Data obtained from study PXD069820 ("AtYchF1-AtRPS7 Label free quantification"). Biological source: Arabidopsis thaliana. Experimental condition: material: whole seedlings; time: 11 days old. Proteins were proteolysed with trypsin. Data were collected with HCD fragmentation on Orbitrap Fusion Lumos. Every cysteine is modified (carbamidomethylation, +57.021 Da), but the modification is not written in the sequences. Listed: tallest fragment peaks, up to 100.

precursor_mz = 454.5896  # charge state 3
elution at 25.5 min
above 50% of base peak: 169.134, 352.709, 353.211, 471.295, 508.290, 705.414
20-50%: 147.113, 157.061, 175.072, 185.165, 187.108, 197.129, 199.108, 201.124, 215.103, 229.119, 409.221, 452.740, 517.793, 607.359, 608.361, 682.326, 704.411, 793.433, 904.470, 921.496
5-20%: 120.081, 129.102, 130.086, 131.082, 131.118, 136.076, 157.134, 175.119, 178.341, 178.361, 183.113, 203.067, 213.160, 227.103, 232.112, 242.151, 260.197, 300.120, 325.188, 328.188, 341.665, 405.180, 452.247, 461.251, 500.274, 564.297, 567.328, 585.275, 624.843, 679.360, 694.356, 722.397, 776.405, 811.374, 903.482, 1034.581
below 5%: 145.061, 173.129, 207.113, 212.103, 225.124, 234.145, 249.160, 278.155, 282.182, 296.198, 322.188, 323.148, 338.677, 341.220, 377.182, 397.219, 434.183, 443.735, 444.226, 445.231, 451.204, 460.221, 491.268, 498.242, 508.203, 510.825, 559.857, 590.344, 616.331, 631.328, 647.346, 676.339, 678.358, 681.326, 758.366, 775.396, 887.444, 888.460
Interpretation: LDVLQANHPNLK
Est. probability: 0.99
PTMs: none; Elemental formula: C60H100N18O18; Calculated mass: 1360.7463 Da; Precursor mass error: +0.5 ppm; Intensity explained: 31%; Bonds covered: 10 of 11; Taxon: Arabidopsis thaliana
What each peak is: y(1)-H2O 129.102, y(1)-NH3 130.086, y(1) 147.113, a(2) 201.124, b(2) 229.119, y(2) 260.197, int. ANH 323.148, int. PNL 325.188, b(3) 328.188, int. VLQ 341.220, y(7)++ 397.219, int. QANH 451.204, y(8)-NH3++ 452.740, y(8)++ 461.251, y(4) 471.295, y(9)++ 517.793, y(10)++ 567.328, y(5) 608.361, y(11)-NH3++ 616.331, y(11)++ 624.843, y(6) 722.397, y(7)-NH3 776.405, y(7) 793.433, y(8)-NH3 904.470, y(8) 921.496, y(9) 1034.581
Probably co-isolated: SDPVVSFR/2 at m/z 453.74, with y(1) 175.119, b(2) 203.067, b(3) 300.120, y(2) 322.188, y(3) 409.221, y(4) 508.290, y(5) 607.359, y(6) 704.411